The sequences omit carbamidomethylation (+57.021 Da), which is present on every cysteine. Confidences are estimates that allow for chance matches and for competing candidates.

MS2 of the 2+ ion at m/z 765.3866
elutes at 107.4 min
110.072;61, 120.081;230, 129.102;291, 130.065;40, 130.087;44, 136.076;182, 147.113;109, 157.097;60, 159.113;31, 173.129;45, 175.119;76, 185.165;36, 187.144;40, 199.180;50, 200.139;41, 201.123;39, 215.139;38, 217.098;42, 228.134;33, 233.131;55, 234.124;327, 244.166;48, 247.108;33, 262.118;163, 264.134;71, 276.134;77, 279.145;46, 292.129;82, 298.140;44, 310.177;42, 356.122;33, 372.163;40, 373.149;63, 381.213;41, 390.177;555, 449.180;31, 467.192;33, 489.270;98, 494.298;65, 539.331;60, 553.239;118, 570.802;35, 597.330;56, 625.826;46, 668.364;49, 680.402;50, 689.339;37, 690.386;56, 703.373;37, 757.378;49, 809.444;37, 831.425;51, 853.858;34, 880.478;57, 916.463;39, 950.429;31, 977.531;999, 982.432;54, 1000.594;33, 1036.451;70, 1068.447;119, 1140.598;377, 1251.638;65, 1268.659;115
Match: NFQYPAESVLAYK
Estimated confidence: 0.99
Close rivals: n/a
Molecular formula: C72H104N16O21
Monoisotopic mass: 1528.7562 Da
Precursor mass error: +1.6 ppm
Explained intensity: 72%
Bond coverage: 10 of 12
Protein: NAD(P)H dehydrogenase [quinone] 1 (NQO1, P15559)
Species: Homo sapiens
Residues whose order the peaks leave open: N1-F2, S8-V9
Peak labels:
ion	m/z
y9	977.531
b3	390.177
y10	1140.598
a2	234.124
y1-H2O	129.102
immonium F	120.081
immonium Y	136.076
b2	262.118
b4	553.239
y11	1268.659
y1	147.113
y9 2+	489.270
int. QY	292.129
int. FQ	276.134
int. QY-CO	264.134
y11-NH3	1251.638
y4	494.298
b3-NH3	373.149
y8	880.478
y6	680.402
y11-H2O 2+	625.826
y1-NH3	130.087
int. PAE	298.140
y2	310.177
y3	381.213
b3-H2O	372.163
y7	809.444
y10 2+	570.802

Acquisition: Organism: Homo sapiens. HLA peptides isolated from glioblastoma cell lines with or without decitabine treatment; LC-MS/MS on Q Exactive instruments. Sample details: material: glioblastoma cell line cells. Which fragmentation method? HCD.